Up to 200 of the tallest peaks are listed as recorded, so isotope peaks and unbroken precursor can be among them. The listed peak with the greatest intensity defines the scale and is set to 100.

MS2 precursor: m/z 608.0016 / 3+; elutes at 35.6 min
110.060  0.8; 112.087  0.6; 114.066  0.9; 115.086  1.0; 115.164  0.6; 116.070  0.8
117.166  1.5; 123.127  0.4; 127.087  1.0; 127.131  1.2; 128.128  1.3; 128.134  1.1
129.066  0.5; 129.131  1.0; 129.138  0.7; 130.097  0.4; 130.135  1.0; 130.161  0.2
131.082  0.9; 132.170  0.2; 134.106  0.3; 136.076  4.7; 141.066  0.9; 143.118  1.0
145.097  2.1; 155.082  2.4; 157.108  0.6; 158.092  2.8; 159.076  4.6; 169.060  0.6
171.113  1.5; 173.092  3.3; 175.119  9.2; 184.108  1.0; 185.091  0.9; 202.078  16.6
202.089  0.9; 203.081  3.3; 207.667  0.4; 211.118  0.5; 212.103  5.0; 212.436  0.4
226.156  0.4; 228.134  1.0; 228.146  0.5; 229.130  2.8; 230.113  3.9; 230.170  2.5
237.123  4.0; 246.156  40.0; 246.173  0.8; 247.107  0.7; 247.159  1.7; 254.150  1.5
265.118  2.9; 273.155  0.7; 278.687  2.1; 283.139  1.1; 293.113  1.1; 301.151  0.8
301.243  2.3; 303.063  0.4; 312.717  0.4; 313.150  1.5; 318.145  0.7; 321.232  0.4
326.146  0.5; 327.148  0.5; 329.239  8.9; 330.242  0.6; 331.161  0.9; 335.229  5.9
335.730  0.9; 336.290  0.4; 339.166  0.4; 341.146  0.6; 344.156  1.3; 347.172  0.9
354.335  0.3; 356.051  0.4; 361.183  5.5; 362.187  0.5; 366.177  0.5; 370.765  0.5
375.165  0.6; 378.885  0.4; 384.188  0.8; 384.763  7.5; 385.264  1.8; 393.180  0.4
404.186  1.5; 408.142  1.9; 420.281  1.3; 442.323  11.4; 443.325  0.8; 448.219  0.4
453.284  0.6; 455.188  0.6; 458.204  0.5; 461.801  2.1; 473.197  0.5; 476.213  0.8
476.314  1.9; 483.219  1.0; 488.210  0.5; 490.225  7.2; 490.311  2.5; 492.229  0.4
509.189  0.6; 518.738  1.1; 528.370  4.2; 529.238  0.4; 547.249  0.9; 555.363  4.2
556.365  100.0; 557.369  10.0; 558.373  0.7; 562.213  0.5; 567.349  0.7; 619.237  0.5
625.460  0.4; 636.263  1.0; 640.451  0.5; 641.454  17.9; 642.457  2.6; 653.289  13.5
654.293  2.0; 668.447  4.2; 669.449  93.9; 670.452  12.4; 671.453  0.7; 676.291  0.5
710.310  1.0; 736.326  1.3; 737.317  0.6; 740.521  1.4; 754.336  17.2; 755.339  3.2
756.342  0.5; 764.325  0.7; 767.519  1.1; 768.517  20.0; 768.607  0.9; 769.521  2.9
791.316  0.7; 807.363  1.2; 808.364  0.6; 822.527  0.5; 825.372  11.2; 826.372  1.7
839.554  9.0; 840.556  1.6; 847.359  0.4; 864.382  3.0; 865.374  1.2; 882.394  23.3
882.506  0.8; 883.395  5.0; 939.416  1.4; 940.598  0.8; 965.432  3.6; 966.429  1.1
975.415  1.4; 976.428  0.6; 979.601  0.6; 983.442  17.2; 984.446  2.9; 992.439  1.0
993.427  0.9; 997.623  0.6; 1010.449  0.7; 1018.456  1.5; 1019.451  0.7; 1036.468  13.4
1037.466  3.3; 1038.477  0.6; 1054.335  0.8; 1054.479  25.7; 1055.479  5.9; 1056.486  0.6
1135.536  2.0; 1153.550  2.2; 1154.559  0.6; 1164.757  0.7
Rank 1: [+229.1629]-VLNIVATGATYEDAR (confident)
Mods: a TMT 6/10/11-plex tag on the N-terminus | Molecular formula: C77[13C]4H133N20[15N]O26 | Theoretical neutral mass: 1820.9835 Da | Backbone bonds with an ion: 14 of 14 | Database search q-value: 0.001 | Order not fixed by the main ion series: none
Labelled peaks:
175.119: y1 +R
246.156: y2 +A
361.183: y3 +D
490.225: y4 +E
653.289: y5 +Y
754.336: y6 +T
825.372: y7 +A
882.394: y8 +G
983.442: y9 +T
492.229: y9++
1054.479: y10 +A
1153.550: y11 +V
329.239: b1 +[+229.1629]-V
442.323: b2 +L
556.365: b3 +N
669.449: b4 +I
768.517: b5 +V
839.554: b6 +A
940.598: b7 +T
997.623: b8 +G
157.108: y1-H2O
158.092: y1-NH3
228.146: y2-H2O
229.130: y2-NH3
344.156: y3-NH3
473.197: y4-NH3
636.263: y5-NH3
318.145: y5-H2O++
736.326: y6-H2O
807.363: y7-H2O
404.186: y7-H2O++
864.382: y8-H2O
865.374: y8-NH3
965.432: y9-H2O
483.219: y9-H2O++
1036.468: y10-H2O
518.738: y10-H2O++
1135.536: y11-H2O
822.527: b6-NH3
301.243: a1
528.370: a3
641.454: a4
740.521: a5
129.066: int. GA
131.082: int. TG-CO
141.066: int. TG-H2O
143.118: int. VA-CO
145.097: int. AT-CO
155.082: int. AT-H2O
159.076: int. TG
171.113: int. VA
173.092: int. AT
212.103: int. ATG-H2O
228.134: int. LN
230.113: int. ATG
237.123: int. TY-CO
247.107: int. TY-H2O
265.118: int. TY
293.113: int. YE
301.151: int. ATGA
331.161: int. TGAT
393.180: int. GATY
408.142: int. YED
509.189: int. TYED
112.087: imm(R-NH3)
136.076: imm(Y)
230.170: whole tag
127.131: reporter ion
128.128: reporter ion
128.134: reporter ion
129.131: reporter ion
129.138: reporter ion
130.135: reporter ion
247.159: y2 isotope
330.242: b1 isotope
362.187: y3 isotope
443.325: b2 isotope
557.369: b3 isotope
558.373: b3 2nd isotope
642.457: a4 isotope
654.293: y5 isotope
670.452: b4 isotope
671.453: b4 2nd isotope
755.339: y6 isotope
756.342: y6 2nd isotope
769.521: b5 isotope
808.364: y7-H2O isotope
826.372: y7 isotope
840.556: b6 isotope
883.395: y8 isotope
966.429: y9-H2O isotope
984.446: y9 isotope
1037.466: y10-H2O isotope
1038.477: y10-H2O 2nd isotope
1055.479: y10 isotope
1056.486: y10 2nd isotope
1154.559: y11 isotope

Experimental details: Taxonomy: Chryseobacterium sp. P567. Sample conditions: strain: WX1; material: cells; time: 24 h; medium: doxycycline degradation medium. For digestion, trypsin was used. Instrument used: Orbitrap Exploris 480. Fragmentation used: HCD.